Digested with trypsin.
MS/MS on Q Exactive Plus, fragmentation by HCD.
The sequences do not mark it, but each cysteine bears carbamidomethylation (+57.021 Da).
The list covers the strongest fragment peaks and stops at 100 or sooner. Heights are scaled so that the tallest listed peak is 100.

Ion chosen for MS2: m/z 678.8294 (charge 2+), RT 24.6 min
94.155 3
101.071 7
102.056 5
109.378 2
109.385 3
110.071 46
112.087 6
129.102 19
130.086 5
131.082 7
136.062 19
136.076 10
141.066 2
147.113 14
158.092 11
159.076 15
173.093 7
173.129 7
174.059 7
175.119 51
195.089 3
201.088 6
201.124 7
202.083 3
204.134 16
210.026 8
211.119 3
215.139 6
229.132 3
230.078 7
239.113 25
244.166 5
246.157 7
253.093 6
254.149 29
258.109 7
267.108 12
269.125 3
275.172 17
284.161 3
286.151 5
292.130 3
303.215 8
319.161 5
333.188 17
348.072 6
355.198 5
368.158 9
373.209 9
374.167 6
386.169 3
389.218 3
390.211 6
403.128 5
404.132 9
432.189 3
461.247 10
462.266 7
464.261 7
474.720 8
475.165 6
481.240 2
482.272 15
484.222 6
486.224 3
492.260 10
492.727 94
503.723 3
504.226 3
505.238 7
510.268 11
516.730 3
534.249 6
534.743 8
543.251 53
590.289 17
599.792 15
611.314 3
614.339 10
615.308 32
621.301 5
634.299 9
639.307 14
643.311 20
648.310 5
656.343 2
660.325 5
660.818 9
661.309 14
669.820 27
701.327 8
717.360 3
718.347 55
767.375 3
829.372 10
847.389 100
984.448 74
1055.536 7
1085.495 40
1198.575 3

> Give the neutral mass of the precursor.
With 1.00728 as the proton mass, (m/z − 1.00728) × 2 = 1355.644 Da.

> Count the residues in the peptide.
A total of 12 residues.

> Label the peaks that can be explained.
175.119 -> y1; 246.157 -> y2; 333.188 -> y3; 461.247 -> y4; 590.289 -> y5; 718.347 -> y6; 847.389 -> y7; 984.448 -> y8; 492.727 -> y8^2+; 1085.495 -> y9; 543.251 -> y9^2+; 1198.575 -> y10; 599.792 -> y10^2+; 643.311 -> y11^2+; 159.076 -> b2; 373.209 -> b4; 510.268 -> b5; 639.307 -> b6; 158.092 -> y1-NH3; 229.132 -> y2-NH3; 701.327 -> y6-NH3; 829.372 -> y7-H2O; 534.249 -> y9-H2O^2+; 534.743 -> y9-NH3^2+; 634.299 -> y11-H2O^2+; 141.066 -> b2-H2O; 254.149 -> b3-H2O; 355.198 -> b4-H2O; 492.260 -> b5-H2O; 621.301 -> b6-H2O; 504.226 -> b9-NH3^2+; 131.082 -> a2; 244.166 -> a3; 482.272 -> a5; 611.314 -> a6; 669.820 -> precursor-H2O^2+; 173.129 -> int. SL-CO; 201.124 -> int. SL; 211.119 -> int. TH-CO; 215.139 -> int. LT; 239.113 -> int. TH; 258.109 -> int. EQ; 267.108 -> int. HE; 368.158 -> int. THE; 386.169 -> int. QQ[Deamidated]Q; 481.240 -> int. LTHE; 101.071 -> immonium Q; 102.056 -> immonium E; 110.071 -> immonium H; 112.087 -> immonium R-NH3

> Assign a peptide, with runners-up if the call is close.
  ASLTHEQQ[Deamidated]QSAR: probable
  ASLTHEQQQ[Deamidated]SAR: outside chance
The doubt is over which residue is modified.

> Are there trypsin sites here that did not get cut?
No, none.

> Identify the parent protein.
MICOS complex subunit Mic25 (Chchd6, Q91VN4), residues 163 to 174.

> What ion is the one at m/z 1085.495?
For m/z 1085.495, the assignment is y9: the last 9 residues (THEQQQSAR), charge 1+.

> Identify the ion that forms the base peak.
The identity of the m/z 847.389 peak is y7: the last 7 residues (EQQQSAR), charge 1+.